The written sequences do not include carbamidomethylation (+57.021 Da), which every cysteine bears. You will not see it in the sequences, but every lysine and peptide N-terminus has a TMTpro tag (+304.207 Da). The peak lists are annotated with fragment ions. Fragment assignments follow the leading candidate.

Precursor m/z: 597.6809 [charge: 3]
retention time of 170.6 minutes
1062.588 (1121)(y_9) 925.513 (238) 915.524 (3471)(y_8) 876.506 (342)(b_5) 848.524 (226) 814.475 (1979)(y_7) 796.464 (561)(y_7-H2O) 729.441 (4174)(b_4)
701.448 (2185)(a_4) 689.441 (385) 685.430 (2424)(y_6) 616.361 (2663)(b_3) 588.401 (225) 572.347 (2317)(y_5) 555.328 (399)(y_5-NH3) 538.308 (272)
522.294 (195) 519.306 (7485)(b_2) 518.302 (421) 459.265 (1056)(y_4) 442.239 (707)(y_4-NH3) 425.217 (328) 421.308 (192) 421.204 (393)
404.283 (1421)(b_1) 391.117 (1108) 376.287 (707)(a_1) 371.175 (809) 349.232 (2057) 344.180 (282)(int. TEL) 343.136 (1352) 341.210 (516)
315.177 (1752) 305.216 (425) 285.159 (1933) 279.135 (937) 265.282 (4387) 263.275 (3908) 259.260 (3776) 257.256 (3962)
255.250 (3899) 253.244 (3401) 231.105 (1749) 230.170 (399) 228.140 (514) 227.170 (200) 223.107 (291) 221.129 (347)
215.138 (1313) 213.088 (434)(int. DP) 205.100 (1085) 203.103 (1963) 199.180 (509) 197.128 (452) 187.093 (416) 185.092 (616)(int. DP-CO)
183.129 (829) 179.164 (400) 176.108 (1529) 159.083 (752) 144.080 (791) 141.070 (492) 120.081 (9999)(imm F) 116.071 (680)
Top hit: VDPLFTELLNGIR
Conf.: 0.99
Could also be: -
Modified residues: only the fixed ones | Calculated mass: 1790.0263 Da | Mass error: -3.0 ppm | Matched intensity: 46% | Cleavages seen: 9 of 12 | Observed mass: 1790.021 Da

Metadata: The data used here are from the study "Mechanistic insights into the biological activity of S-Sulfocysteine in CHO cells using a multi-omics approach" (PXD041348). Derived from Cricetulus griseus. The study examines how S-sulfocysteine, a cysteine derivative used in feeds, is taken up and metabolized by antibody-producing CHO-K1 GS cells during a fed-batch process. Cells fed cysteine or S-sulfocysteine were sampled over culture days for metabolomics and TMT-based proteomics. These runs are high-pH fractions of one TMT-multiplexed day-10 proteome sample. The sample: run type: fraction series; strain: CHO-K1 GS; material: cells; extract: tryptic peptides, high pH reversed-phase fraction; fraction: fraction 4. Digestion protease: trypsin. Instrument for these spectra: timsTOF Pro.